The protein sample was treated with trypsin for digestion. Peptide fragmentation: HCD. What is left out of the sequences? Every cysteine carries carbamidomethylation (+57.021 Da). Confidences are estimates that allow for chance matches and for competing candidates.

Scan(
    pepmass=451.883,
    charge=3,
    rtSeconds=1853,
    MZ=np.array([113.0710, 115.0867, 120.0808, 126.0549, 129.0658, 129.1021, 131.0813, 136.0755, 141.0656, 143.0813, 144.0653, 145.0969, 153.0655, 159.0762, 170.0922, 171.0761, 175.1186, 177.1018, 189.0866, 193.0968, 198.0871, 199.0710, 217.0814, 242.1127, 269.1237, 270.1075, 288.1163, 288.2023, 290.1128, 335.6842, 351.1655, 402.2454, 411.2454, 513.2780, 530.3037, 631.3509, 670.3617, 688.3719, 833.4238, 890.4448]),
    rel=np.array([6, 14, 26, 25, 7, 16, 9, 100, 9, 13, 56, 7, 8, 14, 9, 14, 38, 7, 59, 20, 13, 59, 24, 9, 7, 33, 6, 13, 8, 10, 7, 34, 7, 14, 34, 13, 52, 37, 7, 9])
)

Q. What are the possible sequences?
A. DTAASGYGTQNIR [almost certain]

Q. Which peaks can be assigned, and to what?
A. int. AA-CO at 115.0867, int. AS-CO at 131.0813, Imm-Y at 136.0755, int. AS-H2O at 141.0656, int. AA at 143.0813, int. AS at 159.0762, y1 at 175.1186, a2 at 189.0866, b2-H2O at 199.0710, b2 at 217.0814, b3-H2O at 270.1075, b3 at 288.1163, y2 at 288.2023, y6-H2O²⁺ at 335.6842, y3 at 402.2454, y4-NH3 at 513.2780, y4 at 530.3037, y5 at 631.3509, y6-H2O at 670.3617, y6 at 688.3719, y7-H2O at 833.4238, y8-H2O at 890.4448

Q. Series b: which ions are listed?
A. b2 and b3.

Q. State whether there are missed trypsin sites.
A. Zero.